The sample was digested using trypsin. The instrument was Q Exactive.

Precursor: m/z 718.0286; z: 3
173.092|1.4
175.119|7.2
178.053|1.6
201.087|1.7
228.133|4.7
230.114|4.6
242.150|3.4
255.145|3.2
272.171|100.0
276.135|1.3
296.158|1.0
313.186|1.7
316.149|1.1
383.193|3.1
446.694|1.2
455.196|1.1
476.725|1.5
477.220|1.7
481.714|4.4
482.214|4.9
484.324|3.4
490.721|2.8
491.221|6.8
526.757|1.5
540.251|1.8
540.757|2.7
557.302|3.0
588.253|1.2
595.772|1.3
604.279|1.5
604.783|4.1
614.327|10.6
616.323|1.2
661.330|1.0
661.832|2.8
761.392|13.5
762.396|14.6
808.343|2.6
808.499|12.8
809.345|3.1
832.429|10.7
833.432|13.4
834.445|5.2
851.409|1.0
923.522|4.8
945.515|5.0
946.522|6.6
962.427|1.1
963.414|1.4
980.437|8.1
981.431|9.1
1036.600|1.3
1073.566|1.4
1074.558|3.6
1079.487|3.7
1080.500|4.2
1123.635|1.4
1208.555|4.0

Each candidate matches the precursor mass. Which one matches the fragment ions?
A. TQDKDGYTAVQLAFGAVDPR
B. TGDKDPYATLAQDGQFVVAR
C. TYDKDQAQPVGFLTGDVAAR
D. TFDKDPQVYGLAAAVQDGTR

It's A: TQDKDGYTAVQLAFGAVDPR. b and y ions that find a matching peak: 17 for A, 1 for B, 1 for C and 1 for D.

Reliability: 99%
Labelled peaks:
m/z 173.09: int TA
m/z 175.12: y1
m/z 228.13: int VQ
m/z 230.11: b2
m/z 242.15: int QL
m/z 255.15: y2-17
m/z 272.17: y2
m/z 276.14: int AFG
m/z 313.19: int QLA
m/z 383.19: int AVDP
m/z 446.69: b8-17^2+
m/z 455.20: b8^2+
m/z 481.71: b9-18^2+
m/z 482.21: b9-17^2+
m/z 490.72: b9^2+
m/z 540.25: b10^2+
m/z 557.30: y5
m/z 588.25: b5
m/z 595.77: b11-17^2+
m/z 604.28: b11^2+
m/z 614.33: y6
m/z 761.39: y7
m/z 808.34: b7
m/z 832.43: y8
m/z 945.52: y9
m/z 962.43: b9-18
m/z 963.41: b9-17
m/z 980.44: b9
m/z 1073.57: y10
m/z 1079.49: b10
m/z 1080.50: b10 M+1